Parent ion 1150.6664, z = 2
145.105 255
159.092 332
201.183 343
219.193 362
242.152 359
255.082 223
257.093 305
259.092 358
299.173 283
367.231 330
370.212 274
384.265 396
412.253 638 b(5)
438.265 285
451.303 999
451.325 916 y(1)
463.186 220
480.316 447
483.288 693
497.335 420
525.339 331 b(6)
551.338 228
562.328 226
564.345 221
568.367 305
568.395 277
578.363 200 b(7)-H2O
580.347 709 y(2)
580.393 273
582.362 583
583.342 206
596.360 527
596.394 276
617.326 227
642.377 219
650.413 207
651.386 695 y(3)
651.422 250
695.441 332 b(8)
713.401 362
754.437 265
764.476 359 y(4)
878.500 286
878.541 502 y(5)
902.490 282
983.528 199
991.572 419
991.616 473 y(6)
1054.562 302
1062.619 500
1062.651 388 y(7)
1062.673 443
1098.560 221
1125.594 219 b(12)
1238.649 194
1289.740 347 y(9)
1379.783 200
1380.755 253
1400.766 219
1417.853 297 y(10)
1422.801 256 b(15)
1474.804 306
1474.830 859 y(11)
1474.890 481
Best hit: IGLAGLAVMGQNLALNIAEK(+304.21)
Confidence: very high
Modifications: an iTRAQ 8-plex tag on K20 | Precursor error: -2.5 ppm | Matched intensity: 32% | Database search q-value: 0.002 | Measured neutral mass: 2299.318 Da

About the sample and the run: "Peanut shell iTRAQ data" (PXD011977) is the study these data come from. Organism(s): Arachis hypogaea. Digestion was done with trypsin. Acquired on TripleTOF 5600.